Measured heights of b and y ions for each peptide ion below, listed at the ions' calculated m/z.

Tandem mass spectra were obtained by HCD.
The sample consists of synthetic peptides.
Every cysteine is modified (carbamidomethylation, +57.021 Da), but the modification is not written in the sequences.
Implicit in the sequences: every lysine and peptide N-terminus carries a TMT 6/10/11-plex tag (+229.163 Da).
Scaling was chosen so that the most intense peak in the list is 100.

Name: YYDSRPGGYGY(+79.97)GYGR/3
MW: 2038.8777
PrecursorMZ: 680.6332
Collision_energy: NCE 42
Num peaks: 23
175.119 51 y1+
232.140 21 y2+
393.234 45 b1+
395.204 7 y3+
452.225 15 y4+
457.732 7 b5++
556.297 22 b2+
563.721 7 y10++
671.324 100 b3+
673.322 30 b10++
685.288 31 y12++
695.255 5 y5+
752.276 20 y6+
758.356 15 b4+
794.837 3 b11++
823.348 5 b12++
824.333 5 y14++
904.880 3 b13++
915.340 7 y7+
933.390 4 b14++
972.361 12 y8+
1029.383 18 y9+
1126.435 22 y10+

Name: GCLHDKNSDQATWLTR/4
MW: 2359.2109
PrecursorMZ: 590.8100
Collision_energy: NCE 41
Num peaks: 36
175.119 57 y1+
276.167 23 y2+
287.192 10 b1+
349.186 26 b4++
389.251 50 y3+
390.555 15 b6+++
406.700 46 b5++
428.569 31 b7+++
447.222 100 b2+
457.580 15 b8+++
495.922 80 b9+++
538.608 26 b10+++
539.270 8 y9++
555.292 3 y12+++
560.306 90 b3+
562.287 9 b11+++
575.330 60 y4+
585.329 9 b6++
600.978 3 y13+++
642.350 9 b7++
676.378 68 y5+
685.866 7 b8++
697.365 10 b4+
743.380 42 b9++
747.415 37 y6+
774.920 9 y11++
807.409 12 b10++
812.392 21 b5+
832.434 9 y12++
842.927 4 b11++
875.473 24 y7+
893.451 2 b12++
900.963 3 y13++
990.500 8 y8+
1077.532 5 y9+
1191.575 4 y10+

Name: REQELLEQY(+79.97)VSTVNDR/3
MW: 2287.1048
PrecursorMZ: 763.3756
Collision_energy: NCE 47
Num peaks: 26
175.119 100 y1+
193.639 7 b1++
252.132 5 y4++
258.161 11 b2++
290.146 10 y2+
322.190 16 b3++
386.271 12 b1+
386.711 94 b4++
404.189 16 y3+
443.253 35 b5++
499.795 22 b6++
503.257 15 y4+
515.314 19 b2+
517.221 2 y8++
564.317 29 b7++
604.305 13 y5+
628.346 18 b8++
643.372 7 b3+
691.337 37 y6+
749.861 2 b9++
772.415 41 b4+
790.405 15 y7+
885.499 15 b5+
998.583 4 b6+
1033.435 3 y8+
1127.626 9 b7+

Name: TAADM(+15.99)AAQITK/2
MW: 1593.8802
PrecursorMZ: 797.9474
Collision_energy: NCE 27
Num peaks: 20
331.218 34 b1+
376.276 45 y1+
402.255 28 b2+
473.292 27 b3+
477.323 59 y2+
588.319 100 b4+
590.407 26 y3+
632.842 2 y10++
718.466 24 y4+
735.354 12 b5+
806.392 14 b6+
860.540 16 y6+
877.429 10 b7+
1005.487 13 b8+
1007.576 33 y7+
1118.571 14 b9+
1122.603 8 y8+
1193.640 7 y9+
1219.619 7 b10+
1264.677 7 y10+

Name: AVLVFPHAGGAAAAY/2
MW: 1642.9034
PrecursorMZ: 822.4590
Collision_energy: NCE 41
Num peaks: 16
182.081 3 y1+
253.118 2 y2+
301.207 17 b1+
400.276 28 b2+
497.308 29 b7++
513.360 61 b3+
532.826 11 b8++
561.337 15 b9++
589.848 30 b10++
612.428 100 b4+
625.366 12 b11++
660.885 4 b12++
759.497 91 b5+
856.549 2 b6+
885.421 1 y10+
993.608 1 b7+

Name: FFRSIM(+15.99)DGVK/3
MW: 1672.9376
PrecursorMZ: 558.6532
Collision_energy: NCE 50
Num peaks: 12
340.708 41 b3++
376.276 100 y1+
377.239 90 b1+
384.224 9 b4++
440.766 2 b5++
475.344 12 y2+
524.307 52 b2+
532.366 61 y3+
647.393 19 y4+
680.408 6 b3+
1297.714 3 y9+
1298.677 4 b9+

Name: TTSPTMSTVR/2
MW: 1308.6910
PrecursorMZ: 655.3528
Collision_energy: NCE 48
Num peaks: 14
175.119 100 y1+
274.187 16 y2+
331.218 36 b1+
375.235 7 y3+
432.266 27 b2+
462.267 6 y4+
519.298 85 b3+
593.308 7 y5+
717.398 49 b5+
791.408 19 y7+
848.439 11 b6+
878.440 9 y8+
935.471 12 b7+
979.488 7 y9+

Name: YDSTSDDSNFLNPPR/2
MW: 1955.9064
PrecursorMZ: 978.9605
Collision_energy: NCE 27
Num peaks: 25
175.119 7 y1+
272.172 5 y2+
369.224 71 y3+
393.234 30 b1+
483.267 16 y4+
508.260 100 b2+
595.292 11 b3+
596.352 5 y5+
696.340 11 b4+
743.420 4 y6+
783.372 6 b5+
857.463 4 y7+
898.399 55 b6+
944.495 92 y8+
1013.426 78 b7+
1059.522 44 y9+
1174.549 5 y10+
1214.501 6 b9+
1261.581 7 y11+
1361.569 6 b10+
1362.628 6 y12+
1449.661 25 y13+
1474.654 6 b11+
1564.687 9 y14+
1588.696 20 b12+

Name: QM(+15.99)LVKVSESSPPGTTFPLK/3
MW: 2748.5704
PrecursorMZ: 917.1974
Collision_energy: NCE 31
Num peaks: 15
376.276 33 y1+
586.413 50 y3+
587.375 8 b6++
593.855 100 y9++
695.412 17 b8++
733.481 8 y4+
738.928 8 b9++
782.444 50 b10++
834.529 8 y5+
908.008 25 b13++
1009.056 8 b15++
1082.590 8 b16++
1089.651 33 y8+
1186.703 50 y9+
1563.882 8 b10+